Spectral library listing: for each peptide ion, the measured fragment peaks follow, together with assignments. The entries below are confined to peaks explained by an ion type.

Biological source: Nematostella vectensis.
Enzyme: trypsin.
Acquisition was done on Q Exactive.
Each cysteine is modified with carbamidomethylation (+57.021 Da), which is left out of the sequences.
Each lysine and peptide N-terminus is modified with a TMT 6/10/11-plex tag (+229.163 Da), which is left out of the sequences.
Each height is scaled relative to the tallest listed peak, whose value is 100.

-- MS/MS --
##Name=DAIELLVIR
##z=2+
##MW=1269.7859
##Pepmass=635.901
M/Z  rel_int  Ion
102.055  5  Imm-E
112.087  6  Imm-R-NH3
158.092  10  y(1)-NH3
175.118  100  y(1)
185.164  6  LV-CO internal
213.159  6  LV internal
227.175  3  LL internal
230.169  30  whole tag
271.175  20  y(2)-NH3
288.202  9  y(2)
326.243  3  LLV internal
345.196  32  b(1)
356.217  4  IEL internal
370.243  4  y(3)-NH3
387.271  3  y(3)
388.237  6  a(2)
416.233  22  b(2)
427.254  4  AIEL internal
500.354  4  y(4)
501.323  7  a(3)
529.317  19  b(3)
613.437  22  y(5)
626.894  4  p-H2O++
630.361  3  a(4)
658.359  58  b(4)
724.472  4  y(6)-H2O
742.480  13  y(6)
743.448  5  a(5)
771.442  75  b(5)
855.561  11  y(7)
856.531  3  a(6)
884.526  64  b(6)
926.600  45  y(8)
955.597  3  a(7)
983.595  27  b(7)
Posterior probability: 0.99

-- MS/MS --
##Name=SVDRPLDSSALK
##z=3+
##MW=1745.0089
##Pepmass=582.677
M/Z  rel_int  Ion
112.087  7  Imm-R-NH3
230.169  81  whole tag
317.201  8  b(1)
326.169  12  PLD internal
376.274  52  y(1)
416.269  14  b(2)
482.271  6  DRPL internal
489.358  32  y(2)
531.295  29  b(3)
560.395  26  y(3)
647.427  19  y(4)
659.401  11  a(4)
687.395  32  b(4)
734.458  56  y(5)
767.422  20  b(5)-NH3
849.484  15  y(6)
995.532  6  b(7)-NH3
1012.559  100  b(7)
1059.619  15  y(8)
1186.620  8  b(9)
1215.721  29  y(9)
1229.663  12  a(10)
1257.659  14  b(10)
1370.744  13  b(11)
Posterior probability: 0.99

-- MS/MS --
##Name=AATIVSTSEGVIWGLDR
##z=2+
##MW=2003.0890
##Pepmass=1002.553
M/Z  rel_int  Ion
112.087  9  Imm-R-NH3
159.091  14  Imm-W
175.118  100  y(1)
230.169  90  whole tag
244.107  5  WG internal
273.118  9  y(2)-NH3
273.211  31  a(1)
290.145  5  y(2)
301.206  63  b(1)
344.248  17  a(2)
357.191  5  IWG internal
372.243  51  b(2)
443.223  5  y(4)-NH3
445.296  11  a(3)
455.280  9  b(3)-H2O
460.250  12  y(4)
473.291  77  b(3)
558.380  14  a(4)
568.364  14  b(4)-H2O
586.374  52  b(4)
629.302  10  y(5)-NH3
646.328  12  y(5)
685.443  38  b(5)
754.463  4  b(6)-H2O
759.411  6  y(6)
772.474  12  b(6)
855.512  9  b(7)-H2O
873.522  6  b(7)
915.502  22  y(8)
942.542  7  b(8)-H2O
1044.538  4  y(9)
1071.584  4  b(9)-H2O
1089.600  5  b(9)
1131.575  8  y(10)
1146.616  15  b(10)
1232.622  8  y(11)
1245.685  12  b(11)
1319.653  23  y(12)
1358.767  6  b(12)
1418.723  19  y(13)
1531.806  8  y(14)
1632.857  6  y(15)
1703.890  5  y(16)
Posterior probability: 0.99

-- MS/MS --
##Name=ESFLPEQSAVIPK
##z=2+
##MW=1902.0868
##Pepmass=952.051
M/Z  rel_int  Ion
101.071  2  Imm-Q
120.081  5  Imm-F
227.102  5  PE internal
230.169  46  whole tag
331.216  4  a(1)
355.160  12  PEQ internal
359.211  12  b(1)
376.275  18  y(1)
418.251  2  a(2)
442.192  3  PEQS internal
446.244  13  b(2)
473.327  100  y(2)
513.226  5  PEQSA internal
565.322  10  a(3)
586.411  14  y(3)
593.311  41  b(3)
612.296  7  PEQSAV internal
678.400  12  a(4)
685.479  3  y(4)
706.395  58  b(4)
756.517  4  y(5)
843.545  4  y(6)
932.490  9  b(6)
971.608  2  y(7)
1060.548  5  b(7)
1129.571  2  b(8)-H2O
1147.579  4  b(8)
1197.699  13  y(9)
1200.609  3  b(9)-H2O
1218.616  13  b(9)
1317.684  15  b(10)
1430.770  10  b(11)
Posterior probability: 0.99

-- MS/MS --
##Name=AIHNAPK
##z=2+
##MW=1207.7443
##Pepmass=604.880
M/Z  rel_int  Ion
110.071  13  Imm-H
230.169  67  whole tag
251.149  5  IH internal
252.108  6  HN internal
273.211  22  a(1)
301.206  74  b(1)
323.145  5  HNA internal
333.198  4  b(4)++
365.191  3  IHN internal
376.274  19  y(1)
386.295  19  a(2)
398.236  12  y(5)++
414.290  49  b(2)
436.229  4  IHNA internal
454.777  2  y(6)++
473.327  100  y(2)
523.353  10  a(3)
526.354  2  y(3)-H2O
544.364  33  y(3)
551.348  29  b(3)
595.871  5  p-H2O++
596.358  19  p-NH3++
637.396  7  a(4)
641.382  6  y(4)-NH3
658.406  41  y(4)
665.391  38  b(4)
708.431  10  a(5)
736.427  36  b(5)
778.440  3  y(5)-NH3
795.464  36  y(5)
908.550  11  y(6)
Posterior probability: 0.99